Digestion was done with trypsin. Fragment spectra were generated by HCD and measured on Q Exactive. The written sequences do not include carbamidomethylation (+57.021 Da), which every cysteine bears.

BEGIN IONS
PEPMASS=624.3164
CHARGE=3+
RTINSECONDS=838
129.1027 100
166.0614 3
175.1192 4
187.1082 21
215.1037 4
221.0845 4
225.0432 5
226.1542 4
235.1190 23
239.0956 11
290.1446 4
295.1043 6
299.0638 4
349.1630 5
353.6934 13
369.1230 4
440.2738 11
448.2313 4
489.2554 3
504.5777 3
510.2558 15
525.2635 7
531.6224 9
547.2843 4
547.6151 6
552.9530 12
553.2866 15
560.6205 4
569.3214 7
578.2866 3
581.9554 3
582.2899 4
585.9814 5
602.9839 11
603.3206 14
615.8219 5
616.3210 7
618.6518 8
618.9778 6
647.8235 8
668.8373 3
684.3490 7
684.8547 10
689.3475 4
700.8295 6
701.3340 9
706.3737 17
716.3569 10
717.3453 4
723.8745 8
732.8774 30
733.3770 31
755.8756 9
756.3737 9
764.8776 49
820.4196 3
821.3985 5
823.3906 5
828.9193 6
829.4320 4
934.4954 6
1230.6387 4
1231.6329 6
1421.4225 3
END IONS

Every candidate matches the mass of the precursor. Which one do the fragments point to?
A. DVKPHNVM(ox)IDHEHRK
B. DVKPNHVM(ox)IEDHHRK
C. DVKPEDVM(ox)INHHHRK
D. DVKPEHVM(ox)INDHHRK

Answer: A, DVKPHNVM(ox)IDHEHRK.

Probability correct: 99%
Peak annotations: 129.1027 = y1-H2O, 187.1082 = a2, 215.1037 = b2, 349.1630 = int. PHN, 353.6934 = y5²⁺, 440.2738 = y3, 448.2313 = int. PHNV, 510.2558 = y12³⁺, 552.9530 = y13³⁺, 553.2866 = y13³⁺ isotope, 569.3214 = y4, 582.2899 = y9-NH3²⁺, 602.9839 = parent-CH4SO³⁺, 603.3206 = parent-CH4SO³⁺ isotope, 615.8219 = y10-CH4SO²⁺, 616.3210 = y10-CH4SO²⁺ isotope, 618.6518 = parent-NH3³⁺, 647.8235 = y10²⁺, 684.3490 = y11-CH4SO²⁺, 684.8547 = y11-CH4SO²⁺ isotope, 689.3475 = y5-NH3, 706.3737 = y5, 716.3569 = y11²⁺, 732.8774 = y12-CH4SO²⁺, 733.3770 = y12-CH4SO²⁺ isotope, 755.8756 = y12-H2O²⁺, 756.3737 = y12-NH3²⁺, 764.8776 = y12²⁺, 820.4196 = y13-NH3²⁺, 821.3985 = y6, 828.9193 = y13²⁺, 934.4954 = y7, 1230.6387 = y10-CH4SO